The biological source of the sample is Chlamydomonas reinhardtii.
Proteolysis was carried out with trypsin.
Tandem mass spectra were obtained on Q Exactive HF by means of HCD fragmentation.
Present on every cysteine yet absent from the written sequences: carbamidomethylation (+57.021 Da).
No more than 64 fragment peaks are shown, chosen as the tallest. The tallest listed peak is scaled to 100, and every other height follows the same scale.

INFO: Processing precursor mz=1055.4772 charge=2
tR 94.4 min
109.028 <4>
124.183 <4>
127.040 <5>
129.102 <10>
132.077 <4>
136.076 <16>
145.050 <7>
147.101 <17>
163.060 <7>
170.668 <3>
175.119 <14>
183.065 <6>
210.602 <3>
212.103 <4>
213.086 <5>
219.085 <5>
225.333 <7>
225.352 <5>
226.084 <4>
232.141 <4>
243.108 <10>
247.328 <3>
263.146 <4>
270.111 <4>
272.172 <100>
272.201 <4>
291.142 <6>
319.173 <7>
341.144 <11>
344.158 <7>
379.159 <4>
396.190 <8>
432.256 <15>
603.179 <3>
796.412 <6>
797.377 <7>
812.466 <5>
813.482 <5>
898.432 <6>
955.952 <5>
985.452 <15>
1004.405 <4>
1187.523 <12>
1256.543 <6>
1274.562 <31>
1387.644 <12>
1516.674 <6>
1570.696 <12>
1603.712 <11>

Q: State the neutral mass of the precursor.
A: 2108.940 Da, from (m/z − 1.00728) × 2.

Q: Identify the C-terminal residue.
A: Arginine, R.

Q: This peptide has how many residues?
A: Its length is 19 residues.

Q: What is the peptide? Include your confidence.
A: YTNQSELSMASTSYDLSGR
Conf.: very high, 99%
Could also be: none close

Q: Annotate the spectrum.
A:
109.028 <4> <unassigned>
124.183 <4> <unassigned>
127.040 <5> <unassigned>
129.102 <10> <unassigned>
132.077 <4> <unassigned>
136.076 <16> <imm Y>
145.050 <7> <unassigned>
147.101 <17> <unassigned>
163.060 <7> <unassigned>
170.668 <3> <unassigned>
175.119 <14> <y1>
183.065 <6> <unassigned>
210.602 <3> <unassigned>
212.103 <4> <unassigned>
213.086 <5> <unassigned>
219.085 <5> <unassigned>
225.333 <7> <unassigned>
225.352 <5> <unassigned>
226.084 <4> <unassigned>
232.141 <4> <y2>
243.108 <10> <unassigned>
247.328 <3> <unassigned>
263.146 <4> <unassigned>
270.111 <4> <unassigned>
272.172 <100> <unassigned>
272.201 <4> <unassigned>
291.142 <6> <unassigned>
319.173 <7> <y3>
341.144 <11> <unassigned>
344.158 <7> <int(TNQ)>
379.159 <4> <b3>
396.190 <8> <unassigned>
432.256 <15> <y4>
603.179 <3> <unassigned>
796.412 <6> <unassigned>
797.377 <7> <y7>
812.466 <5> <unassigned>
813.482 <5> <unassigned>
898.432 <6> <y8>
955.952 <5> <unassigned>
985.452 <15> <y9>
1004.405 <4> <unassigned>
1187.523 <12> <y11>
1256.543 <6> <y12-H2O>
1274.562 <31> <y12>
1387.644 <12> <y13>
1516.674 <6> <y14>
1570.696 <12> <unassigned>
1603.712 <11> <y15>

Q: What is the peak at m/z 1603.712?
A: The identity of the m/z 1603.712 peak is y15: the last 15 residues (SELSMASTSYDLSGR), charge 1+.

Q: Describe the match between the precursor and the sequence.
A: Expected m/z 1055.4733; deviation +3.7 ppm.

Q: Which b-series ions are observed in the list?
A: b3.

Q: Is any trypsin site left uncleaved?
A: No missed cleavages.